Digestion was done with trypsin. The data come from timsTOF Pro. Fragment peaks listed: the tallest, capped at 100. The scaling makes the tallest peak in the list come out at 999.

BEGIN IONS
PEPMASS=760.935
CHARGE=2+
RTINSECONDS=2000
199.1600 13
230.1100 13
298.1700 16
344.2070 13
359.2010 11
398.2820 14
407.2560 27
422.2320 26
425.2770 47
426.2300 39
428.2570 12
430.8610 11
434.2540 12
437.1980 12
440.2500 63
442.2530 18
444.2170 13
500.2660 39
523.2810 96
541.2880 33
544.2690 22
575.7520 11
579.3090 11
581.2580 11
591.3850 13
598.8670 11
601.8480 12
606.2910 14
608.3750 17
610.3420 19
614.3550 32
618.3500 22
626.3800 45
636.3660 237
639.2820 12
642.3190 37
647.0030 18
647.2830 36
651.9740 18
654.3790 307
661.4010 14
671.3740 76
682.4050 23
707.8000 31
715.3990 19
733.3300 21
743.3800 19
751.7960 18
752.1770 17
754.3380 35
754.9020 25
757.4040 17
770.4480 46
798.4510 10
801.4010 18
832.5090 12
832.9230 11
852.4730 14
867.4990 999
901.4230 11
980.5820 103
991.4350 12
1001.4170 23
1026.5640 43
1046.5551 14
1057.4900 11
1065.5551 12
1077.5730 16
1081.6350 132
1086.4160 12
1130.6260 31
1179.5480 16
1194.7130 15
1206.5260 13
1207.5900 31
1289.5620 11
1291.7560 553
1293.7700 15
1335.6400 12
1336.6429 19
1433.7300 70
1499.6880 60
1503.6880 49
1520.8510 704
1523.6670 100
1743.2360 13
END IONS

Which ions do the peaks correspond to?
{"230.1100": "b3", "422.2320": "b5-H2O", "428.2570": "y4-H2O", "434.2540": "y9^2", "440.2500": "b5", "523.2810": "b6-H2O", "541.2880": "b6", "614.3550": "y6", "626.3800": "a7", "636.3660": "b7-H2O", "654.3790": "b7", "671.3740": "y7", "770.4480": "y8", "832.5090": "b9-H2O", "867.4990": "y9", "980.5820": "y10", "1081.6350": "y11", "1194.7130": "y12", "1291.7560": "y13"}

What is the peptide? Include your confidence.
TGAPITIPVGPATLGR (0.99)

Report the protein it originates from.
ATP synthase subunit beta (PDIGIT_LOCUS4140, A0A9W4U8R2), residues 115 to 130.

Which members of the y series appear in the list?
y6, y7, y8, y9, y10, y11, y12 and y13.

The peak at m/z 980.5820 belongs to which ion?
m/z 980.5820 is identified as y10, representing the last 10 residues (IPVGPATLGR), charge 1+.